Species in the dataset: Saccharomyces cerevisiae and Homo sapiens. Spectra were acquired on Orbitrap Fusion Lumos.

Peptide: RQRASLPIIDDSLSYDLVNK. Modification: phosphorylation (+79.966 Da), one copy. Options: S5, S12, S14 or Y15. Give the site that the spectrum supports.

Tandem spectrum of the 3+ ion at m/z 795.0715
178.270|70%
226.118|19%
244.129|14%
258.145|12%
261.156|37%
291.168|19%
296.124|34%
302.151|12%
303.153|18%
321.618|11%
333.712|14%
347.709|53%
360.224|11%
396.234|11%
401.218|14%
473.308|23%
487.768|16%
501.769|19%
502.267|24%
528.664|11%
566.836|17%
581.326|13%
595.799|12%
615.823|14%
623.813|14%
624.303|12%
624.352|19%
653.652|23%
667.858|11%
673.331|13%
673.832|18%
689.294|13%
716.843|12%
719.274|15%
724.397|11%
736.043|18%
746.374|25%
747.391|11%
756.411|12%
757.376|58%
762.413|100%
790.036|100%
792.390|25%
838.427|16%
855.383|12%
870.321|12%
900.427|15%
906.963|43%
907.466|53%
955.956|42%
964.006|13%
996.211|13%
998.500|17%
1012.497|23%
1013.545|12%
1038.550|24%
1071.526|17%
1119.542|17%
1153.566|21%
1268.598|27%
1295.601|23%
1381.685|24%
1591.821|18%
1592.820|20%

For b6 at 792.390, y11 at 1268.598 and y12 at 1381.685, S5 gives a match and placement on S12 gives none. The assignment to S5 agrees with b6 at 792.390, y11 at 1268.598 and y12 at 1381.685, while the assignment to S14 does not. Judged by b6 at 792.390, y11 at 1268.598 and y12 at 1381.685, the fit is to S5 and not to Y15. Position of the modification: S5. Written out: RQRAS(+79.97)LPIIDDSLSYDLVNK.

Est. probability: 99%
Fragment assignments:
244.129: y2-17
261.156: y2
291.168: b5-98^2
347.709: b6-98^2
360.224: y3
396.234: b7-98^2
473.308: y4
501.769: b8^2
502.267: b8^2 iso1
566.836: b10-98^2
581.326: b5-98
615.823: b10^2
624.352: b11-98^2
667.858: b12-98^2
673.331: b11^2
673.832: b11^2 iso1
716.843: b12^2
724.397: b13-98^2
762.413: p-98^3
792.390: b6
838.427: y7
906.963: b16-98^2
907.466: b16-98^2 iso1
955.956: b16^2
1012.497: b17^2
1038.550: y9
1153.566: y10
1268.598: y11
1381.685: y12
1591.821: y14
1592.820: y14 iso1